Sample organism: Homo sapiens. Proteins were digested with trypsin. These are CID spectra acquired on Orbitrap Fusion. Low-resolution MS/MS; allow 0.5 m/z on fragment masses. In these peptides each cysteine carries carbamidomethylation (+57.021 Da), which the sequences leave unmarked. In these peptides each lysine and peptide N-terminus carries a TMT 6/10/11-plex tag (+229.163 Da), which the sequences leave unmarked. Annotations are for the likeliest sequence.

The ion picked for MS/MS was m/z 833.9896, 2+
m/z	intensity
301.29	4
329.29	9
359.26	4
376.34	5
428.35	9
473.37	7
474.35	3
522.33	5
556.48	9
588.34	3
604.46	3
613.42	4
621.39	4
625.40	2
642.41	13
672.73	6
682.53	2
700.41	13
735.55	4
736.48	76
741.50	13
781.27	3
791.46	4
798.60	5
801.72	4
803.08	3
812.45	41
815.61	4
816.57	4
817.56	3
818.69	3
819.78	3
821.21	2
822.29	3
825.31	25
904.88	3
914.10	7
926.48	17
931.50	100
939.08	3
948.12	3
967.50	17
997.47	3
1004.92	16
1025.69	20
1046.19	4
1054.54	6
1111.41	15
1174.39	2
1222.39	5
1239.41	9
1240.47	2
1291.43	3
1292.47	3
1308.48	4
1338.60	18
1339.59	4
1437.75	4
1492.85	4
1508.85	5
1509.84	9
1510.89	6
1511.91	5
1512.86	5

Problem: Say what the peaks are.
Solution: 301.29 a1, 329.29 b1, 428.35 b2, 556.48 b3 or y11++, 613.42 b4, 625.40 y6-NH3, 642.41 y6, 682.53 b5-H2O, 700.41 b5, 741.50 y7, 825.31 p-H2O++, 926.48 b7, 967.50 y9, 1025.69 b8, 1054.54 y10, 1111.41 y11, 1239.41 y12, 1240.47 y12 13C, 1338.60 y13, 1339.59 y13 13C, 1492.85 b13

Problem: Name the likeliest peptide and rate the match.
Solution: VVQGSPEVPGITVR
Estimated confidence: very strong, 99%

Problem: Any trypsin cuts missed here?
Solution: No missed cleavages.

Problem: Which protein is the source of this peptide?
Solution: Integrator complex subunit 1 (INTS1, Q8N201), residues 1391 to 1404.

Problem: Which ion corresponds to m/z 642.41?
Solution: At m/z 642.41: y6, corresponding to the last 6 residues (PGITVR), charge 1+.

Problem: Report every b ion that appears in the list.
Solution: b1, b2, b4, b5, b7, b8 and b13.